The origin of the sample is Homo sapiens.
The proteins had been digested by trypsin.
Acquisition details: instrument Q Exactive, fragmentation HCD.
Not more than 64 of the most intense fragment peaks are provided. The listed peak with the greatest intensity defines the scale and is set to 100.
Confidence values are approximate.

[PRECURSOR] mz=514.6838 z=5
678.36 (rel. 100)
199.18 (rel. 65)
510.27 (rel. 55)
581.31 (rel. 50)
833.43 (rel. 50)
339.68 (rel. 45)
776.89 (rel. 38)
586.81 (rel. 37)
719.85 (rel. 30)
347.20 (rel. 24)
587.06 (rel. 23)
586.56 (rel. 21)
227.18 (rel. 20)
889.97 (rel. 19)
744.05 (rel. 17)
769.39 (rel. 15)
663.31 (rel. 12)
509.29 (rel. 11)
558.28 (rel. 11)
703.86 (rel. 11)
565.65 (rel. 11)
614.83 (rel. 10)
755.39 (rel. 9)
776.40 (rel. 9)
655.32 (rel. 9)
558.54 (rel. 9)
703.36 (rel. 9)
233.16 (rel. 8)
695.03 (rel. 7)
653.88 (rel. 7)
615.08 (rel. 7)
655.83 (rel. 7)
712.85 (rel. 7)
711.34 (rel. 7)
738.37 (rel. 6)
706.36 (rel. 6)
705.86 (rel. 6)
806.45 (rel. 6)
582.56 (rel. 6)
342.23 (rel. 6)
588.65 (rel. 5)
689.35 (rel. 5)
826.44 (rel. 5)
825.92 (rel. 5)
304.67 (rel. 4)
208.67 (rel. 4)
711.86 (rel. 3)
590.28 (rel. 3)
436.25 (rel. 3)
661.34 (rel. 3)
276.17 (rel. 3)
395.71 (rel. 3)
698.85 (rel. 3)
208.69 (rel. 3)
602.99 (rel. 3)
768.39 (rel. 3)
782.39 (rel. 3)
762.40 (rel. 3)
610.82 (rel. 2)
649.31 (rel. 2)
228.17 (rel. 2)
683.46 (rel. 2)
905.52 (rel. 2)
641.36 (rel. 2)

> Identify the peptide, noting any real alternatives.
LLIFWSDRRNPHEVKPAYATR
Probability: 0.99

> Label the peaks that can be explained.
  276.17 y2+
  347.20 y3+
  510.27 y4+
  581.31 y5+
  678.36 y6+
  339.68 y6++
  806.45 y7+
  905.52 y8+
  565.65 y14+++
  695.03 y17+++
  744.05 y18+++
  227.18 b2+
  588.65 b14+++
  661.34 y6-NH3+
  199.18 a2+

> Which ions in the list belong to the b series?
b2 and b14.